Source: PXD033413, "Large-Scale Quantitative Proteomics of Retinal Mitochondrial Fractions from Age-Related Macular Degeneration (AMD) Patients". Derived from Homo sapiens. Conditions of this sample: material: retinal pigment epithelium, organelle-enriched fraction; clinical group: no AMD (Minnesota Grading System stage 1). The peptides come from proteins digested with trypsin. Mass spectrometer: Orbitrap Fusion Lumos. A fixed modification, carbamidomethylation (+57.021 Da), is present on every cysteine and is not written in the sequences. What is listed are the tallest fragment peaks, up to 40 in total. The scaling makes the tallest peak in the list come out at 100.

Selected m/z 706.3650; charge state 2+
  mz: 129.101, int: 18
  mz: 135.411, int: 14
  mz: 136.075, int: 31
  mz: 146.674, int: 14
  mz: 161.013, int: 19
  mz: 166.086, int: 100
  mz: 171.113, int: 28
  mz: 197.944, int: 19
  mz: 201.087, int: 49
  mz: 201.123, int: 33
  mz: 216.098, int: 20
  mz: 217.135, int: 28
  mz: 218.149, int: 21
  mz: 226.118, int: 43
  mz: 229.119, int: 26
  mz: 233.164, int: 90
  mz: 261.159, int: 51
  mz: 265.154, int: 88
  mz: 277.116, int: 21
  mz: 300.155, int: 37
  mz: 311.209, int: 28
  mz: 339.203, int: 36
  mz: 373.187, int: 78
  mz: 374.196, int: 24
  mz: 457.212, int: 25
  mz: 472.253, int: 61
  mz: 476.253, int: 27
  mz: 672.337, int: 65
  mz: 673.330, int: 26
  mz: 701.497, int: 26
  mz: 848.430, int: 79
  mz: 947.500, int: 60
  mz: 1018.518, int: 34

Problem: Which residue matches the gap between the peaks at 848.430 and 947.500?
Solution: The spacing of 99.070 matches valine (V), whose residue mass is 99.068.

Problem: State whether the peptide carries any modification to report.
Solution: No modifications to list.

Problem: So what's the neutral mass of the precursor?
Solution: 1410.715 Da [(m/z − 1.00728) × 2].

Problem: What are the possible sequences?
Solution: FLSQPFQVAEVF - 0.99

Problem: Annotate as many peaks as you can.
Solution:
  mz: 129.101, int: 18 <unknown>
  mz: 135.411, int: 14 <unknown>
  mz: 136.075, int: 31 <unknown>
  mz: 146.674, int: 14 <unknown>
  mz: 161.013, int: 19 <unknown>
  mz: 166.086, int: 100 <y1+>
  mz: 171.113, int: 28 <VA internal>
  mz: 197.944, int: 19 <unknown>
  mz: 201.087, int: 49 <AE internal>
  mz: 201.123, int: 33 <LS internal>
  mz: 216.098, int: 20 <SQ internal>
  mz: 217.135, int: 28 <unknown>
  mz: 218.149, int: 21 <unknown>
  mz: 226.118, int: 43 <QP internal>
  mz: 229.119, int: 26 <EV internal>
  mz: 233.164, int: 90 <a2+>
  mz: 261.159, int: 51 <b2+>
  mz: 265.154, int: 88 <y2+>
  mz: 277.116, int: 21 <unknown>
  mz: 300.155, int: 37 <VAE internal>
  mz: 311.209, int: 28 <unknown>
  mz: 339.203, int: 36 <unknown>
  mz: 373.187, int: 78 <QPF internal>
  mz: 374.196, int: 24 <unknown>
  mz: 457.212, int: 25 <unknown>
  mz: 472.253, int: 61 <PFQV internal>
  mz: 476.253, int: 27 <b4+>
  mz: 672.337, int: 65 <PFQVAE internal>
  mz: 673.330, int: 26 <unknown>
  mz: 701.497, int: 26 <unknown>
  mz: 848.430, int: 79 <b7+>
  mz: 947.500, int: 60 <b8+>
  mz: 1018.518, int: 34 <b9+>

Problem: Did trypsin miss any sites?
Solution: Count: 0.

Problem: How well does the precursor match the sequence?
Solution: The calculated m/z equals 706.3665; accordingly, the error equals -2.1 ppm.

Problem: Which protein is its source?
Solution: ATP synthase F(1) complex subunit beta, mitochondrial (ATP5F1B, P06576), residues 463 to 474.

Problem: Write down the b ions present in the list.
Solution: b2, b4, b7, b8 and b9.